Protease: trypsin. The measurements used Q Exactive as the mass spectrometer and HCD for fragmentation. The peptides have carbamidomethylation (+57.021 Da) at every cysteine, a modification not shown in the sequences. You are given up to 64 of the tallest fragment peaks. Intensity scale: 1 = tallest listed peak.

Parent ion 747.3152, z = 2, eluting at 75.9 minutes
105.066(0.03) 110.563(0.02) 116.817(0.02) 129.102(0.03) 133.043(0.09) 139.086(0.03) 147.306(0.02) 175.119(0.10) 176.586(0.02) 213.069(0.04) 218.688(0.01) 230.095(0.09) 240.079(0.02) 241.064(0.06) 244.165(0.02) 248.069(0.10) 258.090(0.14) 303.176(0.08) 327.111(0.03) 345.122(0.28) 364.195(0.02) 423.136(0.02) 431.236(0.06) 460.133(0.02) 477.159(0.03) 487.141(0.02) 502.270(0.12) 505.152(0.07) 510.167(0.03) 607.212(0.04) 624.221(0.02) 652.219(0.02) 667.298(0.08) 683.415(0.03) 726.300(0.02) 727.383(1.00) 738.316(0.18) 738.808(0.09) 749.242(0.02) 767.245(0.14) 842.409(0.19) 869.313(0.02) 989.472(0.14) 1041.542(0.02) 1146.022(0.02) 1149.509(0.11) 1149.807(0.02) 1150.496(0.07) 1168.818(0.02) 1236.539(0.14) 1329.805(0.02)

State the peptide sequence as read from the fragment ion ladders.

Neutral mass 1492.616 Da (precursor m/z 747.3152, 2+).

y fragments, read from the C-terminus, starting with one water and one proton (19.018):
y1 175.119: +156.101 = R
y2 303.176: +128.057 = Q
y3 431.236: +128.060 = Q
y4 502.270: +71.034 = A
y6 727.383: +225.113 = a mass that would fit P + Q
y7 842.409: +115.026 = D
y8 989.472: +147.063 = F
y9 1149.509: +160.037 = C(+57.02)
y10 1236.539: +87.030 = S
From: last y ion; to: whole peptide (MH+); difference: 257.08 = a mass that would fit C(+57.02) + P, or E + Q

b ladder (N-terminus first), start = proton (1.007):
b2 258.090: +257.083 = a mass that would fit C(+57.02) + P, or E + Q
b3 345.122: +87.032 = S
b4 505.152: +160.030 = C(+57.02)
b5 652.219: +147.067 = F
b6 767.245: +115.026 = D

The steps fix <gap 257.083>SCFD<gap 225.113>AQQR, where a mass stands for residues that they leave open.

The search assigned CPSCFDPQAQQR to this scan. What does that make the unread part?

C[Carbamidomethyl]P accounts for the 257.083 gap (calc. 257.083).
PQ accounts for the 225.113 gap (calc. 225.111).
The whole peptide comes to 1492.619 Da, against 1492.616 measured.

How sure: 99%
Fragment annotation: y1 +R = 175.119, y2 +Q = 303.176, y3 +Q = 431.236, y4 +A = 502.270, y6 +PQ = 727.383, y6 2+ = 364.195, y7 +D = 842.409, y8 +F = 989.472, y9 +C = 1149.509, y10 +S = 1236.539, y11 2+ +P = 667.298, b2 +CP = 258.090, b3 +S = 345.122, b4 +C = 505.152, b5 +F = 652.219, b6 +D = 767.245, b2-H2O = 240.079, b3-H2O = 327.111, b4-H2O = 487.141, b6-H2O = 749.242, a1 = 133.043, a2 = 230.095, a4 = 477.159, a5 = 624.221, p-H2O 2+ = 738.316, p-NH3 2+ = 738.808, internal-SC = 248.069, internal-SCFD = 510.167, internal-PSCFD = 607.212